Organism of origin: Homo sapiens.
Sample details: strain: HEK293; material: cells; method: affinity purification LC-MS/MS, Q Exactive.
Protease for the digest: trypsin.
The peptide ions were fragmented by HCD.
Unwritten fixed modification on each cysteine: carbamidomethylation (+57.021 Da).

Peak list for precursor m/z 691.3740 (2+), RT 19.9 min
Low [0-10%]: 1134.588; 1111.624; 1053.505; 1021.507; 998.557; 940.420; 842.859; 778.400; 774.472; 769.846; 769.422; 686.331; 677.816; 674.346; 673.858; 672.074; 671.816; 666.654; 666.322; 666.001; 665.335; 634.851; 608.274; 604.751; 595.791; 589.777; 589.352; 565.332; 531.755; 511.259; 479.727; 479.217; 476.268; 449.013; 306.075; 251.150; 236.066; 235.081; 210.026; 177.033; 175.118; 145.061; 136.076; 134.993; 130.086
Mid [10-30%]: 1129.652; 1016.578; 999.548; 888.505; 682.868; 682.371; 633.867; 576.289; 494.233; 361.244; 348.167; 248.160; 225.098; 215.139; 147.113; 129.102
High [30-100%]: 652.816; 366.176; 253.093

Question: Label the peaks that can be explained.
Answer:
ion	m/z
y1-H2O	129.102
y1-NH3	130.086
y1	147.113
int(LT)	215.139
a2	225.098
b2-H2O	235.081
y2	248.160
int(HI)	251.150
b2	253.093
b3-H2O	348.167
y3	361.244
b3	366.176
y4	476.268
b4	494.233
b9(2+)	511.259
y10(2+)	565.332
y5	589.352
b5	608.274
y11(2+)	633.867
precursor-H2O(2+)	682.371
precursor-NH3(2+)	682.868
y7	774.472
y8	888.505
y9-H2O	998.557
y9-NH3	999.548
y9	1016.578
b9	1021.507
y10	1129.652
b10	1134.588

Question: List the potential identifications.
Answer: DHIQNGKLDLTK, probability 99%

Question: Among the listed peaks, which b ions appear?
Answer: b2, b3, b4, b5, b9 and b10.